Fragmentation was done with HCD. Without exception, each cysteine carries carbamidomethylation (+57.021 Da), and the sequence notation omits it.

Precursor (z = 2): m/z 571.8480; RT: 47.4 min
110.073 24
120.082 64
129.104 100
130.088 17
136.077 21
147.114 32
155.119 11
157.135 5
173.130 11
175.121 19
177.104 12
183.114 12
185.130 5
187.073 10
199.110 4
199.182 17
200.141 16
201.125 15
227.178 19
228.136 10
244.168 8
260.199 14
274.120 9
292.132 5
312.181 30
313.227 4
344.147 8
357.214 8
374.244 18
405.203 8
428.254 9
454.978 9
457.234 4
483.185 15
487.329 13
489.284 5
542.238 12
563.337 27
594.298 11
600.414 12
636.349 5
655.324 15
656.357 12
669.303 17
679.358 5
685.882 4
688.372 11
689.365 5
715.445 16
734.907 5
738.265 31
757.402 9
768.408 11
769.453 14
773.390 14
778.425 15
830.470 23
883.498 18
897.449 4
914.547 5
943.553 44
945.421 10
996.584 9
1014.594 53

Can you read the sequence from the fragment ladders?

Precursor (2+) at m/z 571.8480: neutral mass 1141.681 Da.

Series: y; read from: C-terminus; start: water plus a proton (19.018):
y1 147.114: +128.096 = K
y2 260.199: +113.085 = L/I
y3 374.244: +114.045 = N
y4 487.329: +113.085 = L/I
y5 600.414: +113.085 = L/I
y6 715.445: +115.031 = D
y7 830.470: +115.025 = D
y8 943.553: +113.083 = L/I
y9 1014.594: +71.041 = A
From the last y ion to the intact peptide (MH+): 128.09 = K

Reading from the N-terminal end, the b series starts at a proton (1.007):
b2 200.141: +199.134 = a mass that would fit A + K
b3 313.227: +113.086 = L/I
b4 428.254: +115.027 = D
b? 769.453: +341.199 = a stretch of undetermined residues
b? 883.498: +114.045 = N
b? 996.584: +113.086 = L/I
Step from the final b ion to the whole peptide (MH+ - H2O): 128.09 = K

The peptide that matches is KALDDILNLK, with a calculated mass of 1141.671 Da. The steps do not tell L from I, so the letters chosen there are not shown by the ladders.

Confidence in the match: 0.99
Fragment assignments: y1-18 = 129.104, y1-17 = 130.088, y1 = 147.114, b2-17 = 183.114, b2 = 200.141, y2 = 260.199, b3 = 313.227, internal LDD = 344.147, y3-17 = 357.214, y3 = 374.244, b4 = 428.254, internal LDDI = 457.234, y4 = 487.329, prec-17(2+) = 563.337, y5 = 600.414, y6 = 715.445, b7 = 769.453, y7 = 830.470, b8 = 883.498, y8 = 943.553, b9 = 996.584, y9 = 1014.594